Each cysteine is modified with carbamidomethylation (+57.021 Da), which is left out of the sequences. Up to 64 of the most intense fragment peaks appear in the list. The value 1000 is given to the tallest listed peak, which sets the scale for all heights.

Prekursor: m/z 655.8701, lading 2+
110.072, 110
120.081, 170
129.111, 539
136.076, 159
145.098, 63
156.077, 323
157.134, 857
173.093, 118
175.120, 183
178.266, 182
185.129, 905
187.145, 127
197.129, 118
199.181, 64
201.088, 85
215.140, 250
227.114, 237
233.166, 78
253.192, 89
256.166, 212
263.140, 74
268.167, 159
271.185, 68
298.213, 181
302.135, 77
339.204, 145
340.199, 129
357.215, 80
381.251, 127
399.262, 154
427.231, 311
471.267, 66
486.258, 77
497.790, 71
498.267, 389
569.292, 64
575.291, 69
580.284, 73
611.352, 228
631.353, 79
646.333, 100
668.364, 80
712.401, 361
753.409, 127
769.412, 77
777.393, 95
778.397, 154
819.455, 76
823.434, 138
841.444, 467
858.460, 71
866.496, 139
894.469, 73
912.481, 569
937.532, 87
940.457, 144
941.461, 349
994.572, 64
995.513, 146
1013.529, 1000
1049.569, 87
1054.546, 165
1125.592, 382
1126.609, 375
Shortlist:
#1 ALITAETLASLAH - 0.65
#2 ALITAETIASLAH - 0.35
The I/L forms fit the peaks equally well.
Measured neutral mass: 1309.726 Da
What each peak is, taking the likeliest candidate: y10 (1013.529), b2 (185.129), a2 (157.134), y9 (912.481), y8 (841.444), y5 (498.267), y11 (1126.609), y7 (712.401), y1 (156.077), y4 (427.231), int(IT) (215.140), y2 (227.114), y6 (611.352), b3 (298.213), b4 (399.262), y10-H2O (995.513), b9-H2O (866.496), y8-H2O (823.434), y3 (340.199), b4-H2O (381.251), int(IT-CO) (187.145), int(TA) (173.093), int(IT-H2O) (197.129), imm. H (110.072), int(AE) (201.088), int(TAE) (302.135), y9-H2O (894.469), int(TA-CO) (145.098)

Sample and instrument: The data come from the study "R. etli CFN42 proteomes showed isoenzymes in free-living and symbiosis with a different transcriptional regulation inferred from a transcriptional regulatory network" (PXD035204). Sample: Rhizobium etli CFN 42. Experimental condition: strain: CFN42; material: free-living cells; setting: free-living culture; time: 6 h growth; medium: minimal medium with ammonium chloride and succinate. Digested with trypsin. Acquisition: HCD on LTQ.